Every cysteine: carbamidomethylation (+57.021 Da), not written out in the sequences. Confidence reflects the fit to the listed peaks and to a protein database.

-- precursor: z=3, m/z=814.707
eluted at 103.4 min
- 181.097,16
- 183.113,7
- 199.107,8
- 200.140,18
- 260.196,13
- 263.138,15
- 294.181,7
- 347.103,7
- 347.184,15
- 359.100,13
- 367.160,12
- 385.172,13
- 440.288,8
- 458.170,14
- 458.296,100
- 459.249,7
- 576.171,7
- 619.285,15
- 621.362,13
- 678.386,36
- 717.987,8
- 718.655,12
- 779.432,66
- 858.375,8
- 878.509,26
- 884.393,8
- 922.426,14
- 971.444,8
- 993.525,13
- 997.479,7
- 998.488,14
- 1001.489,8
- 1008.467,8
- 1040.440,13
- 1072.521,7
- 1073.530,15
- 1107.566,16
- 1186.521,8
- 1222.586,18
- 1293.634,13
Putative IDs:
* VDCTVETALCADNDVTGYPTIK - very likely
Chemical formula: C102H164N26O39S2
Calculated monoisotopic mass: 2441.1090 Da
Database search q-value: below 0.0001
Source protein: TXNDC5 (MEDL_59222, A0A8S3UY61)
Species: Mytilus edulis
Explained peaks: 181.097 internal-PT-H2O, 199.107 internal-PT, 260.196 y2, 347.103 internal-CAD, 440.288 y4-H2O, 458.170 b4-H2O, 458.296 y4, 621.362 y5, 678.386 y6, 779.432 y7, 858.375 b8-H2O, 878.509 y8, 971.444 b9-H2O, 993.525 y9, 1107.566 y10, 1222.586 y11, 1293.634 y12

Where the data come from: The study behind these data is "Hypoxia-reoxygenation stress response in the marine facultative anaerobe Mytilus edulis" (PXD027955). Sample from Mytilus edulis. Digestive gland mitochondria; Pro-Q Diamond phosphoprotein enrichment; short SDS-PAGE, in-gel reduction, alkylation, trypsin digestion, StageTip cleanup; nano-LC reversed phase ESI-MS/MS on Q Exactive Plus, label-free. The sample: material: digestive gland mitochondria; extract: phosphoprotein enrichment; treatment: hypoxia-reoxygenation (10 min anoxia, 15 min reoxygenation). Digestion protease: trypsin.